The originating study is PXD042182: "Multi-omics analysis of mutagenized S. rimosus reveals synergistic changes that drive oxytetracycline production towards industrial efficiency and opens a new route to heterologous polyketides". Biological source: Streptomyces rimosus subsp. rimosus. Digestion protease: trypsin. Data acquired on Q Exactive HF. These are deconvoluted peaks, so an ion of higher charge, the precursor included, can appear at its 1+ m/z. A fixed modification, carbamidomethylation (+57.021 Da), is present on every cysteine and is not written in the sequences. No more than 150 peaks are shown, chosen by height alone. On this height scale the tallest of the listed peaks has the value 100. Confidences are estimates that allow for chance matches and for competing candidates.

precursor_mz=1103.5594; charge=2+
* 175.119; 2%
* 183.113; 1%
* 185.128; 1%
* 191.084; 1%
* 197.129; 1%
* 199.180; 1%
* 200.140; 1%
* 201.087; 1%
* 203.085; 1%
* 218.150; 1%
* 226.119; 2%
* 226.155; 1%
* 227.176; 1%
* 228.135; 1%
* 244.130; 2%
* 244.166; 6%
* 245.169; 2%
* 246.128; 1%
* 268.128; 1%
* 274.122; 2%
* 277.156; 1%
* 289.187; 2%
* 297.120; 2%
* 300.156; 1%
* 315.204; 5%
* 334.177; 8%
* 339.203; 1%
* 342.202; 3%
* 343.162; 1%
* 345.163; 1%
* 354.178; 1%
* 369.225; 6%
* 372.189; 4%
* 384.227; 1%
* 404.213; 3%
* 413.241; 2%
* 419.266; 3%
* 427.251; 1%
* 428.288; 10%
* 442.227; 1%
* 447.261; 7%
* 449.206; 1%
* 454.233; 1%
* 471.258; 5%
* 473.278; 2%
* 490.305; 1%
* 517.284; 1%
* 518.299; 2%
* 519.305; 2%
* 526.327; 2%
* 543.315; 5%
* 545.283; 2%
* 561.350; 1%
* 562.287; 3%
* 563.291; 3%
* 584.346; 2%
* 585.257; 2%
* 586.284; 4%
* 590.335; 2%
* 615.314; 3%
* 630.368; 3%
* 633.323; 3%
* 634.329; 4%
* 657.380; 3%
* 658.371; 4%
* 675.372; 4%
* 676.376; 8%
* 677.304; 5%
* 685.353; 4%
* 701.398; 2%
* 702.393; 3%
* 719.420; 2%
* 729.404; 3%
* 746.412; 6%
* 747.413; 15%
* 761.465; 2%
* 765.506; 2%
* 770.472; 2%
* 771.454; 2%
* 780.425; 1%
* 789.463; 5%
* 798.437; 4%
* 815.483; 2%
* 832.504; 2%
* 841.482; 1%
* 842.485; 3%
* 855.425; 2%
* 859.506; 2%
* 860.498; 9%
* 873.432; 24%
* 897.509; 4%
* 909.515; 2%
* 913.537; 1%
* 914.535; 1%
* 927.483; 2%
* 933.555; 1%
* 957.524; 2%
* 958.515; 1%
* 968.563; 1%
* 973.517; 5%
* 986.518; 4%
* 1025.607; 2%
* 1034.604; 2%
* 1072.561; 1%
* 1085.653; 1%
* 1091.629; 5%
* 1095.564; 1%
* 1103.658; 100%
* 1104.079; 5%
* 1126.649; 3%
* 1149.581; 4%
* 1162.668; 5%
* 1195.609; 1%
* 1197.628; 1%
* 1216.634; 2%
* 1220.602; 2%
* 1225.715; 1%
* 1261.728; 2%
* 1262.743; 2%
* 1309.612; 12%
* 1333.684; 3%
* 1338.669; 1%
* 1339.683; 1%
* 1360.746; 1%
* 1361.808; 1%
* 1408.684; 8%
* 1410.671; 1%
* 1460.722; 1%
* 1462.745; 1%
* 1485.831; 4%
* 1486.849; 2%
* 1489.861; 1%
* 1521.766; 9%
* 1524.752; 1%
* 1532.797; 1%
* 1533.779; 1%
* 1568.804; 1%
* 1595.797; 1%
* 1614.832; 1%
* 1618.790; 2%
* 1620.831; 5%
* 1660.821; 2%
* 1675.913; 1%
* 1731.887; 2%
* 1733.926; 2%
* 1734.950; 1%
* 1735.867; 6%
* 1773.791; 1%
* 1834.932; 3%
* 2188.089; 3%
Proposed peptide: DKQVDVLVCYLPVGSEDAAK [confident, 99%]
Modified residues: only the fixed ones | Calculated mass: 2205.0987 Da | Mass error: +2.5 ppm | Explained intensity: 25% | Bonds covered: 13 of 19 | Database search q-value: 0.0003 | Protein: Inositol-3-phosphate synthase (ino1, A0ABY3Z214) | Location: 124-143 | Organism: Streptomyces rimosus | Measured neutral mass: 2205.104 Da | Order not shown by the fragments: D1-K2, P12-E16, A19-K20
Annotated peaks:
y2-H2O 200.140
y2 218.150
b2-H2O 226.119
b2 244.130
y3 289.187
QVD internal 343.162
b3-H2O 354.178
b3 372.189
y4 404.213
QVDV internal 442.227
b4-NH3 454.233
b4 471.258
YLPV internal 473.278
b5 586.284
b6 685.353
b7-H2O 780.425
b7 798.437
y9-H2O 855.425
y9 873.432
b8 897.509
y10 986.518
y11 1149.581
b10 1220.602
y12 1309.612
b11 1333.684
y13 1408.684
y14 1521.766
b14-H2O 1568.804
y15 1620.831
y16 1735.867
y17 1834.932